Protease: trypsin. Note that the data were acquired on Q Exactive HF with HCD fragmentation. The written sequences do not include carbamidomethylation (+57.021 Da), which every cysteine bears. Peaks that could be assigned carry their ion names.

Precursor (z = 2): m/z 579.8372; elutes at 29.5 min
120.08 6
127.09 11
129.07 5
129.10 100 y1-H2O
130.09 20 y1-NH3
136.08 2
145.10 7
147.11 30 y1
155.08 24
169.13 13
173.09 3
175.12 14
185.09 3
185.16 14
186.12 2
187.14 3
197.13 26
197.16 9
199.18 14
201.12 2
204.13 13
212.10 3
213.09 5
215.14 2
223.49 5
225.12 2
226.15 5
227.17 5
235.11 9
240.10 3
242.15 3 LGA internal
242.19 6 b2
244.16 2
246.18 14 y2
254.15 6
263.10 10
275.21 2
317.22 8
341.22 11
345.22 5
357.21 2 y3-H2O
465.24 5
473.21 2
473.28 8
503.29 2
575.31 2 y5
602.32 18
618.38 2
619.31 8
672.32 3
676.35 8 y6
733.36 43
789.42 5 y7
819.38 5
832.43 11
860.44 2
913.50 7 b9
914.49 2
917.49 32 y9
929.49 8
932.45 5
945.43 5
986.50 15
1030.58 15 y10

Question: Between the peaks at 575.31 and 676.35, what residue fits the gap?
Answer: The peaks are 101.04 apart, matching threonine (T) with residue mass 101.05.

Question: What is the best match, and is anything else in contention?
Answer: KLGALTAEEVK
Confidence: 0.99
Likely co-fragmented peptide: ATGPVMEQAVR (2+, m/z 579.80): b2 173.09, y1 175.12, y3 345.22, y4 473.28, y5 602.32, y6 733.36, y7 832.43, y8 929.49, y9 986.50